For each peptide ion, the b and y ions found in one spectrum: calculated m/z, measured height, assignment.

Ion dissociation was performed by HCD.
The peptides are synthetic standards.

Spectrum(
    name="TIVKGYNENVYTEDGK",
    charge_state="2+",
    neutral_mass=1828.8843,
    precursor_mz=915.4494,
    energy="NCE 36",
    mzs=np.array([147.113, 204.134, 215.139, 314.207, 319.161, 448.204, 499.324, 549.251, 712.315, 758.849, 808.384, 811.383, 925.426, 1019.516, 1054.469, 1168.512, 1331.575, 1388.596]),
    intensities=np.array([0.129, 0.586, 1.000, 0.065, 0.409, 0.227, 0.044, 0.651, 0.559, 0.161, 0.123, 0.133, 0.145, 0.047, 0.109, 0.130, 0.037, 0.211]),
    assignment=["y1", "y2", "b2", "b3", "y3", "y4", "b5", "y5", "y6", "y13^2+", "y14^2+", "y7", "y8", "b9", "y9", "y10", "y11", "y12"]
)

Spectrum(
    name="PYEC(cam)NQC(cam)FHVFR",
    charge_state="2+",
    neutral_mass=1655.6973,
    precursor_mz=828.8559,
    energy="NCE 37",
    mzs=np.array([175.119, 261.123, 322.187, 390.166, 421.256, 550.197, 558.315, 705.383, 865.414, 993.472, 1107.515, 1267.546, 1396.589, 1559.652]),
    intensities=np.array([0.705, 1.000, 0.836, 0.573, 0.693, 0.091, 0.716, 0.500, 0.772, 0.467, 0.741, 0.908, 0.782, 0.214]),
    assignment=["y1", "b2", "y2", "b3", "y3", "b4", "y4", "y5", "y6", "y7", "y8", "y9", "y10", "y11"]
)

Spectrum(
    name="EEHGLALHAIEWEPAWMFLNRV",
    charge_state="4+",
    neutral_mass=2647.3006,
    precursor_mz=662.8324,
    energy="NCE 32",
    mzs=np.array([388.230, 396.151, 479.741, 501.314, 536.283, 600.804, 637.294, 648.383, 693.844, 750.378, 758.365, 779.423, 806.891, 842.410, 935.450, 958.474, 965.503, 1071.558, 1200.601]),
    intensities=np.array([0.223, 0.039, 0.160, 0.349, 0.069, 0.382, 0.040, 1.000, 0.264, 0.076, 0.514, 0.696, 0.243, 0.160, 0.046, 0.047, 0.305, 0.077, 0.061]),
    assignment=["y3", "b3", "b9^2+", "y4", "b10^2+", "b11^2+", "b6", "y5", "b12^2+", "b7", "b13^2+", "y6", "b14^2+", "b15^2+", "b16^2+", "b9", "y7", "b10", "b11"]
)

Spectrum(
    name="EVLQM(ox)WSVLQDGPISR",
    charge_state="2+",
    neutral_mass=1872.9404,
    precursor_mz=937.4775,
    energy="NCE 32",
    mzs=np.array([175.119, 229.118, 262.151, 342.202, 375.235, 470.261, 472.288, 529.309, 617.296, 629.333, 644.336, 702.851, 766.880, 772.395, 803.376, 823.422, 885.479, 890.408, 984.547, 989.476, 1071.579, 1102.560, 1257.659, 1404.694, 1532.753, 1645.837]),
    intensities=np.array([0.087, 0.277, 0.215, 0.055, 0.015, 0.090, 0.111, 1.000, 0.103, 0.007, 0.329, 0.017, 0.020, 0.457, 0.038, 0.010, 0.711, 0.018, 0.313, 0.018, 0.742, 0.008, 0.556, 0.199, 0.047, 0.012]),
    assignment=["y1", "b2", "y2", "b3", "y3", "b4", "y4", "y5", "b5", "y11^2+", "y6", "y12^2+", "y13^2+", "y7", "b6", "y14^2+", "y8", "b7", "y9", "b8", "y10", "b9", "y11", "y12", "y13", "y14"]
)

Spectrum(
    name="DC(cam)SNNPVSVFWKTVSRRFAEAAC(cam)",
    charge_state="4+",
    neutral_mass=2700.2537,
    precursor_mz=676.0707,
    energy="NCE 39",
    mzs=np.array([179.048, 250.086, 276.065, 576.959, 591.183, 634.314, 698.362, 704.367, 791.401, 864.936, 914.470, 957.986, 1007.520, 1056.046, 1113.068]),
    intensities=np.array([0.450, 0.050, 0.220, 0.030, 0.118, 0.079, 0.126, 0.045, 0.207, 0.384, 0.189, 1.000, 0.283, 0.447, 0.046]),
    assignment=["y1", "y2", "b2", "y14^3+", "b5", "y11^2+", "y12^2+", "y18^3+", "y13^2+", "y14^2+", "y15^2+", "y16^2+", "y17^2+", "y18^2+", "y19^2+"]
)

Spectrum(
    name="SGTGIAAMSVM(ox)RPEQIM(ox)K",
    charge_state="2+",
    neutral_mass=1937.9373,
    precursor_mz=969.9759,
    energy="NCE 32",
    mzs=np.array([147.113, 294.148, 303.130, 416.214, 487.251, 558.288, 726.854, 761.386, 762.373, 847.425, 1163.591, 1178.566, 1250.623, 1381.664, 1452.701, 1523.738, 1645.804]),
    intensities=np.array([1.000, 0.950, 0.938, 0.573, 0.318, 0.557, 0.501, 0.490, 0.626, 0.289, 0.384, 0.343, 0.690, 0.636, 0.410, 0.564, 0.331]),
    assignment=["y1", "y2", "b4", "b5", "b6", "b7", "y12^2+", "y6", "y13^2+", "y15^2+", "y9", "b12", "y10", "y11", "y12", "y13", "b16"]
)

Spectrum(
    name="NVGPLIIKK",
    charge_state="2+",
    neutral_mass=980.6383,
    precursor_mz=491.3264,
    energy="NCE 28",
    mzs=np.array([147.113, 214.119, 271.140, 275.208, 356.260, 384.771, 388.292, 434.305, 481.277, 501.376, 594.361, 614.460, 707.445, 711.513, 768.534, 835.540, 867.603]),
    intensities=np.array([0.044, 0.327, 0.045, 0.061, 0.042, 0.120, 0.058, 0.104, 0.004, 0.034, 0.011, 0.014, 0.009, 0.177, 1.000, 0.003, 0.020]),
    assignment=["y1", "b2", "b3", "y2", "y6^2+", "y7^2+", "y3", "y8^2+", "b5", "y4", "b6", "y5", "b7", "y6", "y7", "b8", "y8"]
)

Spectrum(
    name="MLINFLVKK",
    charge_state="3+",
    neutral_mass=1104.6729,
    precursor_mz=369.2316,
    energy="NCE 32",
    mzs=np.array([147.113, 245.132, 275.208, 317.718, 358.216, 374.276, 374.739, 431.281, 472.259, 487.360, 619.327, 634.429, 748.472, 861.556]),
    intensities=np.array([0.538, 0.398, 1.000, 0.045, 0.067, 0.711, 0.059, 0.066, 0.086, 0.361, 0.040, 0.408, 0.793, 0.128]),
    assignment=["y1", "b2", "y2", "y5^2+", "b3", "y3", "y6^2+", "y7^2+", "b4", "y4", "b5", "y5", "y6", "y7"]
)

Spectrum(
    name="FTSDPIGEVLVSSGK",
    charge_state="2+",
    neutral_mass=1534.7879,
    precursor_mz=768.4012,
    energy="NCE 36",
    mzs=np.array([147.113, 204.134, 249.123, 291.166, 336.155, 378.198, 451.182, 477.267, 543.314, 548.235, 590.351, 661.319, 689.419, 818.462, 847.383, 875.483, 946.452, 988.567, 1085.620, 1200.647, 1287.679, 1388.727]),
    intensities=np.array([0.088, 0.225, 0.649, 0.313, 0.015, 0.892, 0.171, 0.495, 0.204, 0.043, 0.460, 0.022, 0.286, 0.115, 0.023, 1.000, 0.020, 0.252, 0.726, 0.057, 0.141, 0.014]),
    assignment=["y1", "y2", "b2", "y3", "b3", "y4", "b4", "y5", "y11^2+", "b5", "y6", "b6", "y7", "y8", "b8", "y9", "b9", "y10", "y11", "y12", "y13", "y14"]
)

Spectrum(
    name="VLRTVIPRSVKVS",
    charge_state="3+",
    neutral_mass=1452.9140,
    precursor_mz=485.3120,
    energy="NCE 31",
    mzs=np.array([106.050, 205.118, 213.160, 285.192, 369.261, 468.311, 470.309, 511.827, 519.314, 543.338, 561.361, 569.377, 625.409, 674.943, 682.461, 772.468]),
    intensities=np.array([0.096, 0.063, 0.017, 0.012, 0.013, 0.015, 0.021, 0.017, 0.008, 0.005, 0.061, 0.102, 1.000, 0.122, 0.024, 0.027]),
    assignment=["y1", "y2", "b2", "b5^2+", "b3", "b8^2+", "b4", "b9^2+", "y5", "y10^2+", "b10^2+", "b5", "b11^2+", "b12^2+", "b6", "y7"]
)

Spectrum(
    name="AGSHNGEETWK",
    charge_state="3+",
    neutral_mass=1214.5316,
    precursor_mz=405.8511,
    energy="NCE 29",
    mzs=np.array([129.066, 147.113, 333.192, 434.240, 467.200, 500.728, 524.221, 544.244, 563.282, 572.755, 653.264, 692.325, 749.346, 782.306, 863.389]),
    intensities=np.array([0.154, 0.323, 0.293, 0.233, 0.034, 0.446, 0.076, 0.315, 0.280, 1.000, 0.067, 0.043, 0.227, 0.034, 0.414]),
    assignment=["b2", "y1", "y2", "y3", "b5", "y8^2+", "b6", "y9^2+", "y4", "y10^2+", "b7", "y5", "y6", "b8", "y7"]
)

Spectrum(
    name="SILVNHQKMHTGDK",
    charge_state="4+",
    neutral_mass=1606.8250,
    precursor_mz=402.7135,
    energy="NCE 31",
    mzs=np.array([147.113, 201.123, 262.140, 279.138, 319.161, 361.178, 399.193, 420.209, 432.216, 469.910, 541.264, 557.268, 598.285, 647.820, 688.308, 816.403, 944.462]),
    intensities=np.array([1.000, 0.829, 0.080, 0.091, 0.226, 0.127, 0.240, 0.615, 0.276, 0.694, 0.571, 0.337, 0.802, 0.584, 0.277, 0.237, 0.273]),
    assignment=["y1", "b2", "y2", "y5^2+", "y3", "y9^3+", "y10^3+", "y4", "y11^3+", "y12^3+", "y9^2+", "y5", "y10^2+", "y11^2+", "y6", "y7", "y8"]
)